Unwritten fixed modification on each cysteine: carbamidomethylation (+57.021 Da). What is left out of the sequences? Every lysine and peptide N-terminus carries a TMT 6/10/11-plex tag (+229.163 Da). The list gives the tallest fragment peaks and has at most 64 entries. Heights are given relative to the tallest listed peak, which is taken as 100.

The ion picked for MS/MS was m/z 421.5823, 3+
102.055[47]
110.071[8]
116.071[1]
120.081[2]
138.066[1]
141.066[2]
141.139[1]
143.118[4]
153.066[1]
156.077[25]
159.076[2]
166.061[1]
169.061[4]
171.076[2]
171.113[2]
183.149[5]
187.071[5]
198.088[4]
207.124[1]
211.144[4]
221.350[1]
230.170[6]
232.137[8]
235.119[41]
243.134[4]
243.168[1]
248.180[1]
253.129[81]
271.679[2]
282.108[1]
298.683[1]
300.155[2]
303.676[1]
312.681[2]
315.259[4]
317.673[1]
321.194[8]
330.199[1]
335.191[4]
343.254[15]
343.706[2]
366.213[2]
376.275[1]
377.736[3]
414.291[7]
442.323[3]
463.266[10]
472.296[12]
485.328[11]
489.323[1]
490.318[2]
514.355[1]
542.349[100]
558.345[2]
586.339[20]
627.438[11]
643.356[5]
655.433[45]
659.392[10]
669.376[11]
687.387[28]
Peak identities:
102.055	imm E
110.071	imm H
138.066	y1-H2O+
156.077	y1+
230.170	whole tag
232.137	y4++
235.119	y2-H2O+
253.129	y2+
315.259	a1+
330.199	y6-H2O++
343.254	b1+
366.213	y3+
463.266	y4+
472.296	b2+
558.345	a3+
586.339	b3+
659.392	y6-H2O+
669.376	b4-H2O+
687.387	b4+
Sequences that fit:
1. IENTLPIPH | 99%
Elemental formula: C55[13C]4H96N13[15N]O16
Theoretical neutral mass: 1261.7233 Da
Error: +1.4 ppm
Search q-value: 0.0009
Precursor neutral mass: 1261.725 Da
Peptide ends: one end was not made by the enzyme
Order not shown by the fragments: none

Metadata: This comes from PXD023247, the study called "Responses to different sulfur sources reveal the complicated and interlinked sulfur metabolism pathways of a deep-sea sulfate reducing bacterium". In terms of species, the sample is from Oceanidesulfovibrio marinus. The sample: run type: fraction series; strain: CS1; material: cells. Enzyme used for proteolysis: trypsin. The instrument in this experiment was Q Exactive Plus; ions were fragmented by HCD.